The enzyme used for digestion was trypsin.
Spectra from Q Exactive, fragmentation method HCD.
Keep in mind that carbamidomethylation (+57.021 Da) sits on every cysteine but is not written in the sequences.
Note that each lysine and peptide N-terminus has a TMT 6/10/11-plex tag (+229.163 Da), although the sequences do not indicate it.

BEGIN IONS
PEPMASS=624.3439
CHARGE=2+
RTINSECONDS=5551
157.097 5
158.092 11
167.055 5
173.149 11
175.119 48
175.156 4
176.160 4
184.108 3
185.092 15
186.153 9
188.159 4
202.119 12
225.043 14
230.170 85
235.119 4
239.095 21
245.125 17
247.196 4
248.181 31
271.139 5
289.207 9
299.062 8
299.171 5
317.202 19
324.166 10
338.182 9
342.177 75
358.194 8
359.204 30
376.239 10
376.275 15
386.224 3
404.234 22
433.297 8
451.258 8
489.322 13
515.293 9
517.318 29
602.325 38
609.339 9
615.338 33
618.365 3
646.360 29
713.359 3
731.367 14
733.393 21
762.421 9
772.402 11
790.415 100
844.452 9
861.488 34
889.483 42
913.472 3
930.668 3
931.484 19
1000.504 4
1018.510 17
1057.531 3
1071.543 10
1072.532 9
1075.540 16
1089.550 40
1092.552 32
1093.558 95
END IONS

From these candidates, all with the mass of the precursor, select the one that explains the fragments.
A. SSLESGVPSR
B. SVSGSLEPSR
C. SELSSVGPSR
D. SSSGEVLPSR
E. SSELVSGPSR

Answer: A, SSLESGVPSR.

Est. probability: 99%
Interpreted peaks: 157.097: internal GV; 158.092: y1-17; 175.119: y1; 185.092: internal PS; 230.170: cleaved tag; 245.125: y2-17; 289.207: a1; 317.202: b1; 342.177: y3-17; 359.204: y3; 376.239: a2; 386.224: b2-18; 404.234: b2; 489.322: a3; 515.293: y5; 517.318: b3; 602.325: y6; 615.338: parent-18^2+; 618.365: a4; 646.360: b4; 713.359: y7-18; 731.367: y7; 733.393: b5; 762.421: a6; 772.402: b6-18; 790.415: b6; 844.452: y8; 861.488: a7; 889.483: b7; 913.472: y9-18; 931.484: y9